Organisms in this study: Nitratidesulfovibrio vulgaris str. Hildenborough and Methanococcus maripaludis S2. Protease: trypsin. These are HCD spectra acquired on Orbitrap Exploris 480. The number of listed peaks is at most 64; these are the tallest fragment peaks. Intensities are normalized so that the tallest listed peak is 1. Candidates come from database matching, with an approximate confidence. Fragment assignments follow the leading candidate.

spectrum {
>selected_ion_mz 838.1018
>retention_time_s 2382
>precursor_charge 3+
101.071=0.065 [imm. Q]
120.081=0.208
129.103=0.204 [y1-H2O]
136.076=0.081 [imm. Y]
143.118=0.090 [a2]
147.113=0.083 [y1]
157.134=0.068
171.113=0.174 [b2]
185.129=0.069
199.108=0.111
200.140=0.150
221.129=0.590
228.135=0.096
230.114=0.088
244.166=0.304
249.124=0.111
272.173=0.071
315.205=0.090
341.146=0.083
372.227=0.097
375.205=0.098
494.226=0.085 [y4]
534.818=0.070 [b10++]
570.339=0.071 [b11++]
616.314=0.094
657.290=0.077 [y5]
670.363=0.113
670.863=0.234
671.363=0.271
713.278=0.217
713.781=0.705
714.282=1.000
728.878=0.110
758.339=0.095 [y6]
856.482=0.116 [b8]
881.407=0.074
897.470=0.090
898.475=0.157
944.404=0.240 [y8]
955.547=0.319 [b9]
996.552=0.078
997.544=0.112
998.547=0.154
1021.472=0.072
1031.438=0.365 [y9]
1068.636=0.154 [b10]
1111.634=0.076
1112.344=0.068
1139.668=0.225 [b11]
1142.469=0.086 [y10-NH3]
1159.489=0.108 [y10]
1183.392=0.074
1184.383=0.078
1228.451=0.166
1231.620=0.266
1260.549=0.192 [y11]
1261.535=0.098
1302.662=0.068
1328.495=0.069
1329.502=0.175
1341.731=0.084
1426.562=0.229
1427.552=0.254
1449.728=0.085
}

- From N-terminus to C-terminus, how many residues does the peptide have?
  23 residues long.

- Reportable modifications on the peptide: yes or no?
  The answer is no.

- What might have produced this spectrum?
  1) GIVDEKTLVIAITQSGETYDTMK (prob. 0.99)

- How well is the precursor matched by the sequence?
  The m/z should be 838.0999 in theory, so the error is +2.3 ppm.

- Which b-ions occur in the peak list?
  b2, b8, b9, b10 and b11.

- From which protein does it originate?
  Glutamine--fructose-6-phosphate aminotransferase [isomerizing] (glmS, Q6LWM9, Methanococcus maripaludis), residues 334 to 356.

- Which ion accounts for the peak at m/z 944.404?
  m/z 944.404 is y8: the last 8 residues (GETYDTMK), charge 1+.